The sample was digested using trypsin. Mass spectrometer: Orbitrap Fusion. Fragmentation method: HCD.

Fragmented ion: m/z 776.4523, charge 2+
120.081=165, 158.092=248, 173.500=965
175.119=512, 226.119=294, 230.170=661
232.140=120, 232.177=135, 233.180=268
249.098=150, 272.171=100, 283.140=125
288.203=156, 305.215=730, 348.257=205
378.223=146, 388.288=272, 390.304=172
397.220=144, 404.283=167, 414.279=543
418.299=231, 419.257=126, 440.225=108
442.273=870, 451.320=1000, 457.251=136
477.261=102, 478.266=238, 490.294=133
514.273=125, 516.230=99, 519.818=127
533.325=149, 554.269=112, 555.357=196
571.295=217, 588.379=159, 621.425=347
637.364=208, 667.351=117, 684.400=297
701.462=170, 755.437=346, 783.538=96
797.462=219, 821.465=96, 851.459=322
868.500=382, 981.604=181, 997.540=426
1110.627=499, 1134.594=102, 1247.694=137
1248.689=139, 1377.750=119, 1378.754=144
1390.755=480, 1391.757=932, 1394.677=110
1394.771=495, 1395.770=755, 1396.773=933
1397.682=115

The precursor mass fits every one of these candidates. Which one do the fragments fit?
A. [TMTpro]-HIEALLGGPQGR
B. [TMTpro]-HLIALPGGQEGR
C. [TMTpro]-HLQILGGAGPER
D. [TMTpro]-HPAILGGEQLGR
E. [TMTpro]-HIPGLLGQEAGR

A
Count of matched b and y ions: 15 for A, 6 for B, 5 for C, 4 for D and 6 for E.

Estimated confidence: very strong
Fragment matches: 442.273 (b(1)+), 305.215 (whole tag), 414.279 (a(1)+), 175.119 (y(1)+), 1110.627 (y(11)+), 997.540 (y(10)+), 868.500 (y(9)+), 755.437 (b(4)+), 684.400 (b(3)+), 158.092 (y(1)-NH3+), 797.462 (y(8)+), 571.295 (y(6)+), 555.357 (b(2)+), 981.604 (b(6)+), 457.251 (y(4)+), 519.818 (b(7)++), 514.273 (y(5)+), 283.140 (internal GPQ), 232.140 (y(2)+), 667.351 (y(7)-NH3+), 554.269 (y(6)-NH3+), 440.225 (y(4)-NH3+)